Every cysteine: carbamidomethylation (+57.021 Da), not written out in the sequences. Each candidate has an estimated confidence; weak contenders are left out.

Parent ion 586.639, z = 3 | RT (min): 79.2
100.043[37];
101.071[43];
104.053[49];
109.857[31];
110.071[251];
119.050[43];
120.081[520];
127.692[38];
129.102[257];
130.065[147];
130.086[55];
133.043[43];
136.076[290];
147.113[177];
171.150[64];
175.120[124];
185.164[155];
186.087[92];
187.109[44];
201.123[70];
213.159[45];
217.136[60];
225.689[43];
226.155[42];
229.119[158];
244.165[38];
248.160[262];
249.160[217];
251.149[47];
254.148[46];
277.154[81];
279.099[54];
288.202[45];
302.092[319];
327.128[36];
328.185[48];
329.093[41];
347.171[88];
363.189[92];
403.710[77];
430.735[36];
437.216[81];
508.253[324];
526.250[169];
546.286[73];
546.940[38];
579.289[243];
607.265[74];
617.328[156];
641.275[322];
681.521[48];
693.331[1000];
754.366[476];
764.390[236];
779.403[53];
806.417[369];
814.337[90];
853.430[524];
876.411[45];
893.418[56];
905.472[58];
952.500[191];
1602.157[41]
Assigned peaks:
110.071 → imm(H)
129.102 → y1-H2O
130.086 → y1-NH3
136.076 → imm(Y)
147.113 → y1
185.164 → internal-LV-CO
186.087 → internal-AN
201.123 → internal-DI-CO
213.159 → internal-LV
229.119 → internal-DI
248.160 → y2
279.099 → internal-DY
328.185 → internal-VID
347.171 → b7++
363.189 → y3
403.710 → b8++
437.216 → b4
508.253 → b5
526.250 → y4
579.289 → b6
617.328 → y11-NH3++
641.275 → y5
693.331 → b7
754.366 → y6
806.417 → b8
853.430 → y7
952.500 → y8
Suggested sequence: HADIAANLVVIDYDTK
Probability correct: 0.99
Calculated monoisotopic mass: 1756.8996 Da
Share of listed intensity explained: 66%
Backbone bonds with an ion: 12 of 15
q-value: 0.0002
Residues the ladder does not order: H1-I4

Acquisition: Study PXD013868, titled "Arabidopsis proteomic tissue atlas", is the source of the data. Source organism: Arabidopsis thaliana. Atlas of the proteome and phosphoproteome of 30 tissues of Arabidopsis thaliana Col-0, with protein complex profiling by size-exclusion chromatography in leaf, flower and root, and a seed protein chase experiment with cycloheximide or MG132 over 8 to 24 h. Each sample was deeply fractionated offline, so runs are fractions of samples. The digestion used trypsin. Instrument = Q Exactive HF; fragmentation = HCD.